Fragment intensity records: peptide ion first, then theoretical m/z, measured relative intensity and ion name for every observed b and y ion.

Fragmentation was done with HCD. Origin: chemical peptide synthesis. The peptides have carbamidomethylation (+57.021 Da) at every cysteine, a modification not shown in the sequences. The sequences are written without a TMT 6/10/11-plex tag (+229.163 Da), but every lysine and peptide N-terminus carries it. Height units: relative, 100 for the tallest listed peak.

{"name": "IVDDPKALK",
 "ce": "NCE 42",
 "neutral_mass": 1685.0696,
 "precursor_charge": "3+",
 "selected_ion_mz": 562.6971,
 "m_z": [343.254, 376.276, 442.323, 459.331, 489.360, 507.857, 557.350, 560.397, 563.847, 565.371, 599.366, 622.884, 655.908, 672.377, 1014.708],
 "y": [20, 16, 7, 3, 8, 100, 18, 11, 2, 7, 2, 2, 2, 49, 1],
 "label": ["b1", "y1", "b2", "y4^2", "y2", "y5^2", "b3", "y3", "b6^2", "y6^2", "b7^2", "y7^2", "b8^2", "b4", "y5"]}

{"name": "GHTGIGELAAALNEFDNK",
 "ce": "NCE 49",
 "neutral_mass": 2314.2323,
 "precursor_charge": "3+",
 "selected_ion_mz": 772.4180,
 "m_z": [212.629, 263.153, 287.192, 291.664, 348.206, 376.276, 376.716, 424.251, 441.238, 490.319, 497.780, 525.298, 533.298, 582.320, 605.346, 695.404, 752.414, 881.457, 994.552, 1065.589],
 "y": [12, 18, 24, 71, 25, 30, 60, 55, 100, 35, 19, 22, 3, 77, 15, 19, 27, 32, 6, 4],
 "label": ["b2^2", "b3^2", "b1", "b4^2", "b5^2", "y1", "b6^2", "b2", "b7^2", "y2", "b8^2", "b3", "b9^2", "b4", "y3", "b5", "y4", "y5", "b8", "b9"]}

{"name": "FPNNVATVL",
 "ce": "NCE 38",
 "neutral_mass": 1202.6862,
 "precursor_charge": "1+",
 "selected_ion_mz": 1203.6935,
 "m_z": [231.170, 377.239, 474.291, 588.334, 702.377, 801.446, 827.462, 872.483, 973.530, 1072.599],
 "y": [1, 100, 5, 15, 50, 21, 2, 15, 8, 1],
 "label": ["y2", "b1", "b2", "b3", "b4", "b5", "y8", "b6", "b7", "b8"]}

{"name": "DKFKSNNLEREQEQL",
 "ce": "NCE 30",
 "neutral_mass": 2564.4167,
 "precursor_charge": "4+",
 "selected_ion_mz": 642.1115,
 "m_z": [132.102, 260.160, 345.197, 351.731, 402.932, 425.265, 431.943, 469.957, 507.971, 545.666, 588.680, 640.714, 683.728, 704.432, 726.414, 741.083, 769.428, 802.405, 812.115, 931.448, 1044.532],
 "y": [44, 10, 30, 12, 6, 4, 8, 16, 52, 40, 52, 8, 20, 6, 28, 14, 100, 10, 94, 12, 8],
 "label": ["y1", "y2", "b1", "b2^2", "b4^3", "b3^2", "b5^3", "b6^3", "b7^3", "b8^3", "b9^3", "b10^3", "b11^3", "b6^2", "b12^3", "y14^3", "b13^3", "y6", "b14^3", "y7", "y8"]}

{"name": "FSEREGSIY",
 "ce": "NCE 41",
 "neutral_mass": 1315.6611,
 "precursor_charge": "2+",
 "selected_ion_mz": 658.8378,
 "m_z": [182.081, 295.165, 375.211, 377.239, 439.732, 464.271, 468.243, 511.759, 568.301, 593.313, 724.362, 749.414, 853.405, 878.457, 935.478, 940.437, 1022.510],
 "y": [40, 15, 46, 66, 14, 63, 25, 61, 18, 100, 54, 3, 12, 8, 8, 45, 12],
 "label": ["y1", "y2", "b4^2", "b1", "b5^2", "b2", "b6^2", "b7^2", "b8^2", "b3", "y6", "b4", "y7", "b5", "b6", "y8", "b7"]}

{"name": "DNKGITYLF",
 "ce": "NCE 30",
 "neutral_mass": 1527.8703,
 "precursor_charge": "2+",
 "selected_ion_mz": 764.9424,
 "m_z": [279.170, 345.197, 437.263, 459.240, 493.805, 535.826, 544.329, 625.861, 682.403, 816.498, 986.604, 1087.651, 1184.688, 1250.714],
 "y": [4, 10, 3, 1, 19, 2, 39, 88, 100, 1, 3, 2, 6, 2],
 "label": ["y2", "b1", "b4^2", "b2", "b5^2", "y7^2", "b6^2", "b7^2", "b8^2", "b3", "b5", "b6", "y8", "b7"]}

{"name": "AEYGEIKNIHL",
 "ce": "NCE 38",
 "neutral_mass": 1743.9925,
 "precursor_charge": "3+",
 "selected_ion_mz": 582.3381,
 "m_z": [132.102, 269.161, 301.207, 382.245, 427.276, 430.250, 483.819, 496.288, 593.313, 625.363, 650.335, 682.385, 738.927, 779.377, 853.546, 892.461],
 "y": [2, 100, 10, 4, 4, 26, 2, 2, 13, 44, 15, 98, 21, 27, 2, 3],
 "label": ["y1", "y2", "b1", "y3", "y5^2", "b2", "y6^2", "y4", "b3", "b7^2", "b4", "b8^2", "b9^2", "b5", "y5", "b6"]}